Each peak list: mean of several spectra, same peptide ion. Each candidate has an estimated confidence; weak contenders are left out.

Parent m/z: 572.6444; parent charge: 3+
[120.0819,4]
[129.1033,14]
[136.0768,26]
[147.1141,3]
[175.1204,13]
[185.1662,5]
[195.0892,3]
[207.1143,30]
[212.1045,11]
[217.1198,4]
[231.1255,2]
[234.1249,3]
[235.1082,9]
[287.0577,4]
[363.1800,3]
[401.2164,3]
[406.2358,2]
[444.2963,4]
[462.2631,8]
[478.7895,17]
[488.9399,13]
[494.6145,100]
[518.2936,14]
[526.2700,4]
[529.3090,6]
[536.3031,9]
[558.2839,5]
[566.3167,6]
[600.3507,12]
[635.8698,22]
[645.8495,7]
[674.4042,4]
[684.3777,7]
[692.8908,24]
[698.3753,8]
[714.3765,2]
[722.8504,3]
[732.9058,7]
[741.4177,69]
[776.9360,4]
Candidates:
- YAPNAKDLAGRDVVAR, 99%
Monoisotopic mass: 1714.9115 Da
Matched intensity: 79%
Bond coverage: 9 of 15
Protein match: Succinate dehydrogenase flavoprotein subunit (sdhA, P0AC41)
Position in protein: 276-291
Assignments: 175.12 y1, 444.30 y4, 478.79 y9^2, 536.30 y10^2, 600.35 y11^2, 635.87 y12^2, 692.89 y13^2, 462.26 y13^3, 741.42 y14^2, 494.61 y14^3, 776.94 y15^2, 518.29 y15^3, 235.11 b2, 684.38 y13-NH3^2, 732.91 y14-NH3^2, 207.11 a2, 212.10 PN internal, 526.27 PNAKD internal, 136.08 imm Y

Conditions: Taxon: Escherichia coli. Fragmentation was carried out by HCD.